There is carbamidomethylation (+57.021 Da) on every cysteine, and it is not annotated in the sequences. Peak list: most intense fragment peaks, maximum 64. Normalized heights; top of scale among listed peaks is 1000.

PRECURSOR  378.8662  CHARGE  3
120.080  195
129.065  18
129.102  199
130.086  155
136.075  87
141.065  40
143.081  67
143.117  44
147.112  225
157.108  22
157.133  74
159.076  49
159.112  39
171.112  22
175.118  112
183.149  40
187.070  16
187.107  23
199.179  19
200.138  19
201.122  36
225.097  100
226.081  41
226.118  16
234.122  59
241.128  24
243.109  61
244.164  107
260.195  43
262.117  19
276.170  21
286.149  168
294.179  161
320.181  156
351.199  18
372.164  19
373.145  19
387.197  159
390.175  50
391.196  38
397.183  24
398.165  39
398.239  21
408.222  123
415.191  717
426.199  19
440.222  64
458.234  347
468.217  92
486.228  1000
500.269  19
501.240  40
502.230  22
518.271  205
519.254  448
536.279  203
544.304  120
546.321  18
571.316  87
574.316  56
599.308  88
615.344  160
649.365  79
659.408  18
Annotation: Imm-F = 120.080; y1-H2O = 129.102; y1-NH3 = 130.086; y1 = 147.112; int. NF-CO = 234.122; int. QN = 243.109; int. NF = 262.117; y2-H2O = 276.170; b2 = 286.149; y2 = 294.179; a3 = 387.197; int. QNF = 390.175; y3-NH3 = 391.196; b3-H2O = 397.183; b3-NH3 = 398.165; y3 = 408.222; b3 = 415.191; a4 = 458.234; b4-H2O = 468.217; b4 = 486.228; y4-H2O = 518.271; y4-NH3 = 519.254; y4 = 536.279; a5 = 571.316; b5 = 599.308; y5 = 649.365
Interpretation: REEAIQNFK (prob. 0.99)
PTMs: none; Calculated monoisotopic mass: 1133.5829 Da; Precursor mass error: -5.4 ppm; Explained intensity: 73%; Cleavages seen: 7 of 8; Taxon: Homo sapiens; Order not fixed by the main ion series: R1-E2

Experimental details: This one is from Homo sapiens. Sample conditions: run type: fraction series; strain: HEK293; material: cells; dose: 1 mg peptide; fraction: 03. Digestion was done with trypsin. For these spectra the fragmentation method was HCD.